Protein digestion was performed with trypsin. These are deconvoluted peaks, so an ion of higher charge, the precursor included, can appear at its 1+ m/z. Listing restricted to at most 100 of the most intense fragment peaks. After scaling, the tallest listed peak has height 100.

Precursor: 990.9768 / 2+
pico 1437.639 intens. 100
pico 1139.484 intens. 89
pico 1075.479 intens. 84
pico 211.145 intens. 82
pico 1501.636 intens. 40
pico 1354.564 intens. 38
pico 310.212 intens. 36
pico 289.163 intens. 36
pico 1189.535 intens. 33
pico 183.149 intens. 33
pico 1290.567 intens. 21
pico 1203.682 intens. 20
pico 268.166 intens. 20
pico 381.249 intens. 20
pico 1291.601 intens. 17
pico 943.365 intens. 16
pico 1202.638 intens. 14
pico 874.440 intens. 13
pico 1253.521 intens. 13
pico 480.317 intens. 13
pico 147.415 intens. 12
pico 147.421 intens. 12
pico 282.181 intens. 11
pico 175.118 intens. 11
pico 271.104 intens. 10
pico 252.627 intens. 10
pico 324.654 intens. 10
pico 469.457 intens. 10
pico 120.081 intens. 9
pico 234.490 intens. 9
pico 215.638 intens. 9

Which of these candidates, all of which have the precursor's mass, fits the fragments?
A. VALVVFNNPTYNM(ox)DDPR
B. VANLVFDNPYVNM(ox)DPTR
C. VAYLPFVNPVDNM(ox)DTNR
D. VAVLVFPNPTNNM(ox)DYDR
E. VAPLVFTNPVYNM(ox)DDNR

Chosen: E (VAPLVFTNPVYNM(ox)DDNR).

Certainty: 99%
Explained peaks:
m/z 120.081: immonium F
m/z 175.118: y1+
m/z 268.166: b3+
m/z 282.181: APL internal
m/z 289.163: y2+
m/z 310.212: PLV internal
m/z 381.249: b4+
m/z 480.317: b5+
m/z 943.365: y7+
m/z 1075.479: y9-CH4SO+
m/z 1139.484: y9+
m/z 1253.521: y10+
m/z 1290.567: y11-CH4SO+
m/z 1354.564: y11+
m/z 1437.639: y12-CH4SO+
m/z 1501.636: y12+